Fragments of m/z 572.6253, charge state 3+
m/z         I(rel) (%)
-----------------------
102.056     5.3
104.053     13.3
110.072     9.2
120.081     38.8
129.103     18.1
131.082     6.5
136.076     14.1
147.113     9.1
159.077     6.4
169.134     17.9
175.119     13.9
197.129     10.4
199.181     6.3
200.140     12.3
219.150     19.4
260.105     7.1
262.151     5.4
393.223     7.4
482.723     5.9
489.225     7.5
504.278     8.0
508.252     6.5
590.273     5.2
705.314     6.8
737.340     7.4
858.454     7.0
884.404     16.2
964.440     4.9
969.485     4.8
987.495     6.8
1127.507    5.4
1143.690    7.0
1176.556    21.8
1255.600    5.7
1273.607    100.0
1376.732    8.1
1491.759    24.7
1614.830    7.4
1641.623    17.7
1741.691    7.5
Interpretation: FVPVPPELSSSHEYK
How sure: 0.60
What each peak is: 102.06 is E immonium; 110.07 is H immonium; 120.08 is F immonium; 129.10 is y1-H2O; 136.08 is Y immonium; 147.11 is y1; 169.13 is int(VP-CO); 197.13 is int(VP); 219.15 is a2; 1176.56 is y10; 1255.60 is y11-H2O; 1273.61 is y11

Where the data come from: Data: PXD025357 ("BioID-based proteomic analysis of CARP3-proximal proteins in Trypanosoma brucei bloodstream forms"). Sample species: Trypanosoma brucei. The sample: material: cells; time: bloodstream form. The digestion used trypsin. Source instrument: Q Exactive. Fragment peaks have been charge-reduced to 1+ wherever their charge could be determined.